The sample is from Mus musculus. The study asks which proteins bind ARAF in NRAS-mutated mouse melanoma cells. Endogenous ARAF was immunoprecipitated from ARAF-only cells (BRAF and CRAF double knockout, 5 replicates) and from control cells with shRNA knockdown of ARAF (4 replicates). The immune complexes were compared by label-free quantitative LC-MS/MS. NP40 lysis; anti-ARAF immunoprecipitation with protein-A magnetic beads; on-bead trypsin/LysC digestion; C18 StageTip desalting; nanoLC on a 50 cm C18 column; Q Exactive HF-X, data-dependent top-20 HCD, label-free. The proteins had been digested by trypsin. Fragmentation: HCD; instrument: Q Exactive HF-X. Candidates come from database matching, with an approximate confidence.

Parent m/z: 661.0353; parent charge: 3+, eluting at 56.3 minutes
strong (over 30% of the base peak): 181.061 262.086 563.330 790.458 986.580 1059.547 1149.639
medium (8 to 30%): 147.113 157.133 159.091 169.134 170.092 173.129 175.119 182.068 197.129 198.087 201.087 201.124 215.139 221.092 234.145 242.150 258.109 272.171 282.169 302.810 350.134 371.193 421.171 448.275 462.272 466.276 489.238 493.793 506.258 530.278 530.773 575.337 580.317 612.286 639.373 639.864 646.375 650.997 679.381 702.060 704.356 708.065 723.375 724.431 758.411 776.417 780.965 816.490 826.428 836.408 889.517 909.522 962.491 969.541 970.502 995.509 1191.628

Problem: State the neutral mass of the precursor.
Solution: That works out to 1980.084 Da: (m/z − 1.00728) × 3.

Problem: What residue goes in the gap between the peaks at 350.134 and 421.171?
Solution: The observed gap, 71.037, agrees with the residue mass of alanine (A), 71.037.

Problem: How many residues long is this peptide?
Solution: Residues: 17.

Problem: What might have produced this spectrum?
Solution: YGEALGIKYPVQVPYKR
P(correct): 99%

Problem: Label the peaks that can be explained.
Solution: int. PV-CO (169.134), y1 (175.119), int. PV (197.129), int. EA (201.087), b2 (221.092), int. ALG (242.150), int. GEA (258.109), y4++ (282.169), b3 (350.134), int. GEAL (371.193), b4 (421.171), int. GIKY (462.272), y3 (466.276), y8++ (493.793), y4 (563.330), y10++ (639.373), b7 (704.356), y12++ (724.431), b14++ (758.411), y13++ (780.965), y6 (790.458), y14++ (816.490), y7 (889.517), y16++ (909.522), y8-NH3 (969.541), y8 (986.580), b9 (995.509), y9 (1149.639), b11 (1191.628)